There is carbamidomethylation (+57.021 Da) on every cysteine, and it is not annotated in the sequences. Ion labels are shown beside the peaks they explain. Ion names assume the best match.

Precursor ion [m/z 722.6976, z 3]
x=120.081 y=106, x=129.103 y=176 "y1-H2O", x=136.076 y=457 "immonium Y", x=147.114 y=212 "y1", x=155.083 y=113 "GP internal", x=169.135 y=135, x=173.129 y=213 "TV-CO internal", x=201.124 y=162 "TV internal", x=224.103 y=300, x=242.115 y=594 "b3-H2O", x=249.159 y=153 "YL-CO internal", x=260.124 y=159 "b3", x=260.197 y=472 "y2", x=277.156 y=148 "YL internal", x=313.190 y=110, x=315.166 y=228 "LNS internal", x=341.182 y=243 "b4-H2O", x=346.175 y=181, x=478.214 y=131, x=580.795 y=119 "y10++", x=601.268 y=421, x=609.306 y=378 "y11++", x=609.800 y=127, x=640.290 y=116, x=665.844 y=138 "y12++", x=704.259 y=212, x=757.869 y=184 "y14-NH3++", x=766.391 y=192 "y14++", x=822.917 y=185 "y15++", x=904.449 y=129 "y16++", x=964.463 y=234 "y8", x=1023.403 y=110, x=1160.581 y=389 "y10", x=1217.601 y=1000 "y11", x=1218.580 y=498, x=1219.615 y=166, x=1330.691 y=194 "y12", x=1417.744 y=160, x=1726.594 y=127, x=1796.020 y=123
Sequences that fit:
1. ASTVYLNSIGPVSAHMYDLK, 0.99
Modifications: none
Elemental formula: C97H152N24O30S
Theoretical neutral mass: 2165.0827 Da
Mass error: -5.4 ppm
Matched intensity: 68%
Bonds covered: 10 of 19
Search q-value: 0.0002
Source protein: DNA, SC102 (AO090102000092, Q2UB64)
Taxon: Aspergillus oryzae
Order taken from the database: A1-T3, N7-S8, P11-V12, S13-D18

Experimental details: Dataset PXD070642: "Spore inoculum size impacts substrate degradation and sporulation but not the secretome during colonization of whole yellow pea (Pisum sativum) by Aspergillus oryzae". The study's record names Lathyrus oleraceus and Aspergillus oryzae RIB40. Conditions of this sample: material: aqueous extract of colonized pea; time: 7 days; medium: whole yellow pea (solid-state fermentation). The digestion used trypsin. Data acquired on Orbitrap Exploris 480.